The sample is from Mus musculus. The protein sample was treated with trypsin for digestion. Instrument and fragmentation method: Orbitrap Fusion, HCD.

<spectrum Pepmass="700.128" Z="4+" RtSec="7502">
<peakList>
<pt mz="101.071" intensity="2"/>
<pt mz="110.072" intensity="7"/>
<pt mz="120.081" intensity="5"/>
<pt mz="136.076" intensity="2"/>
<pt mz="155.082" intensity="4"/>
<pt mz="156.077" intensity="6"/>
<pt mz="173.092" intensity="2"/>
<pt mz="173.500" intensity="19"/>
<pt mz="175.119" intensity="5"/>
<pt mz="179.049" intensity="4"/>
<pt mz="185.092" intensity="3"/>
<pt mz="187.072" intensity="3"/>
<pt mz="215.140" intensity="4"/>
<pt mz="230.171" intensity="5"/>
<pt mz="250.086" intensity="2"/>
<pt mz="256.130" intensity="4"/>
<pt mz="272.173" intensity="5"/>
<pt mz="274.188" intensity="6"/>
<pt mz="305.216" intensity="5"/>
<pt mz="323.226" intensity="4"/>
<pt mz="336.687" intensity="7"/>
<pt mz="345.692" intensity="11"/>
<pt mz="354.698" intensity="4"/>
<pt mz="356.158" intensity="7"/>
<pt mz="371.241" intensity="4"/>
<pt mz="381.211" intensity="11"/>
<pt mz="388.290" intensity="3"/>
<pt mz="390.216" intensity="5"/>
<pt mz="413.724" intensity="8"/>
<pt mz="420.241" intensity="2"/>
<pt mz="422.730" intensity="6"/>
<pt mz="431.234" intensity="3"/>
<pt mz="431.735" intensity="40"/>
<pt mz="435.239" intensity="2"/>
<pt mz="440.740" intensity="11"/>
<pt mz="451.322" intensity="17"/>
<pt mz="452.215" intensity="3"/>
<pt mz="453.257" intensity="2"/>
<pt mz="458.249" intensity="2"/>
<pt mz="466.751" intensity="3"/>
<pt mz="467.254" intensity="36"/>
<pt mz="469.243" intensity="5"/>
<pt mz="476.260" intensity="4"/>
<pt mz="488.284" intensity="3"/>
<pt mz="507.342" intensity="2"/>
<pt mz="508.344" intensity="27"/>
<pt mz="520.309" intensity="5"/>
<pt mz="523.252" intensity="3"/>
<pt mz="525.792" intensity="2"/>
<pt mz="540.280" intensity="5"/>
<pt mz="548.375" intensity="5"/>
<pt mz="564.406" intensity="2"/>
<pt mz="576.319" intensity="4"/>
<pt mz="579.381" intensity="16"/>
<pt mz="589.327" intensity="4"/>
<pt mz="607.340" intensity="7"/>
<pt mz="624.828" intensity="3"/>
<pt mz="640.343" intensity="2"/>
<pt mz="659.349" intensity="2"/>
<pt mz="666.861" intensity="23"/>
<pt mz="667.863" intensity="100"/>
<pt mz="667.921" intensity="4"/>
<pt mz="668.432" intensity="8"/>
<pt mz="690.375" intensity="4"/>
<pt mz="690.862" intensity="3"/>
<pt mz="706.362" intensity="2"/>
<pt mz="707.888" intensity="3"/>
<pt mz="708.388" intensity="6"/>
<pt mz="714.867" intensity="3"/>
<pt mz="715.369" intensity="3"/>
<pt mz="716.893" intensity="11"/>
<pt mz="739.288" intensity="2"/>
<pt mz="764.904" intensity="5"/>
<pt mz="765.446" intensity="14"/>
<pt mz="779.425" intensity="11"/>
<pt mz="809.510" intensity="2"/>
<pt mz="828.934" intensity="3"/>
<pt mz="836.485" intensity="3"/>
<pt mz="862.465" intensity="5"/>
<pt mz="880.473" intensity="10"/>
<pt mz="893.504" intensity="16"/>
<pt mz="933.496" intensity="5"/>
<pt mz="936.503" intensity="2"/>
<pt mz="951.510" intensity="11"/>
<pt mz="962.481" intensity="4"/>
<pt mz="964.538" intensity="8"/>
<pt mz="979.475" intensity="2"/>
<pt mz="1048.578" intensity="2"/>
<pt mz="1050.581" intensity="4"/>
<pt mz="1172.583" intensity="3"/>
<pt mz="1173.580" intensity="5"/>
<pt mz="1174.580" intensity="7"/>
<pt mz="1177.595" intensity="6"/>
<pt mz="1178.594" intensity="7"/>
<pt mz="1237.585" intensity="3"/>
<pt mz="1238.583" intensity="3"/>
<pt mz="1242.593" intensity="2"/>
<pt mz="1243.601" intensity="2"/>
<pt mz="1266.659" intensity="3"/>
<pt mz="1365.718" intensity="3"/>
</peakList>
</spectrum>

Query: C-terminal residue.
That is lysine (K).

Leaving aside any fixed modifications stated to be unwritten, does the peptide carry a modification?
Yes; a TMTpro tag on the N-terminus and a TMTpro tag on K25.

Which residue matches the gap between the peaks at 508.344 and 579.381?
The gap comes to 71.037. The residue that fits is alanine (A), residue mass 71.037.

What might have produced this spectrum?
(+304.21)-SGASTATAVTDVPSGNLAGAGEAGK(+304.21) 99%

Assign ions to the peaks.
305.216: whole tag
356.158: internal PSGN
451.322: y1
469.243: internal PSGNL
508.344: y2
520.309: b3
540.280: internal PSGNLA
579.381: y3
589.327: b4-H2O
607.340: b4
690.375: b5-H2O
707.888: y13-H2O++
708.388: b5
716.893: y13++
765.446: y5
779.425: b6
836.485: y6
862.465: b7-H2O
880.473: b7
893.504: y7
933.496: b8-H2O
951.510: b8
964.538: y8
1050.581: b9
1266.659: b11
1365.718: b12

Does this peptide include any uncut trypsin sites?
The peptide contains none.

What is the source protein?
Coronin-1B (Coro1b, Q9WUM3), residues 423 to 447.